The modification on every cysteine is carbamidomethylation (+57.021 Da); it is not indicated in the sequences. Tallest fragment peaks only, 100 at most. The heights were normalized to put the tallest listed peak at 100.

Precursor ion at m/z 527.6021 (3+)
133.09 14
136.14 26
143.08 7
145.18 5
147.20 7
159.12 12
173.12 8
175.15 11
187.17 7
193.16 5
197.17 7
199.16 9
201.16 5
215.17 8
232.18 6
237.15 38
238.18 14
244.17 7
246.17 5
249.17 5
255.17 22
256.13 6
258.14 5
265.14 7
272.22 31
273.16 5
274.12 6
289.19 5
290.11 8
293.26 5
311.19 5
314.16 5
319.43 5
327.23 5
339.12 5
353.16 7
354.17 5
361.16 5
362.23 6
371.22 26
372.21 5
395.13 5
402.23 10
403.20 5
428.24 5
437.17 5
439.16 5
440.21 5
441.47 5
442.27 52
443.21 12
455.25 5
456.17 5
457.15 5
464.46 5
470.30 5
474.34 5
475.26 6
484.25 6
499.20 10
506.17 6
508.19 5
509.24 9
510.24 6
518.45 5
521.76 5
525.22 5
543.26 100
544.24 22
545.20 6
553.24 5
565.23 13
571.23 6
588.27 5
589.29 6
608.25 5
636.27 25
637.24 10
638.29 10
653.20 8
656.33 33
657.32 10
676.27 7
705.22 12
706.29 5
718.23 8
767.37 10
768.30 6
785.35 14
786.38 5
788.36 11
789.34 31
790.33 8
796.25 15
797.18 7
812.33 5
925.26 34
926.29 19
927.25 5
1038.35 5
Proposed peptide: KCIYACELTAVPR
P(correct): 99%
Modifications: only the fixed ones
Formula: C68H113N19O20S2
Theoretical neutral mass: 1579.7851 Da
Error: -0.4 ppm
Residues the ladder does not order: K1-C2, V11-P12
Fragment annotation:
m/z 175.15: y1
m/z 371.22: y3
m/z 442.27: y4
m/z 543.26: y5
m/z 656.33: y6
m/z 785.35: y7
m/z 509.24: y9++
m/z 289.19: b2
m/z 402.23: b3
m/z 565.23: b4
m/z 636.27: b5
m/z 796.25: b6
m/z 925.26: b7
m/z 1038.35: b8
m/z 255.17: y2-NH3
m/z 353.16: y3-H2O
m/z 525.22: y5-H2O
m/z 767.37: y7-H2O
m/z 272.22: y2 or y5++
m/z 372.21: y3 iso1
m/z 443.21: y4 iso1
m/z 544.24: y5 iso1
m/z 637.24: b5 iso1
m/z 657.32: y6 iso1
m/z 768.30: y7-H2O iso1
m/z 786.38: y7 iso1
m/z 797.18: b6 iso1
m/z 926.29: b7 iso1

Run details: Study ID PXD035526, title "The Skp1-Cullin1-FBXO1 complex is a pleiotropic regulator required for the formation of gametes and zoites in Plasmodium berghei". The sample was sourced from Plasmodium berghei anka. The sample: strain: ANKA; extract: anti-HA co-immunoprecipitation. The fragment scans are low resolution (about ±0.5 m/z).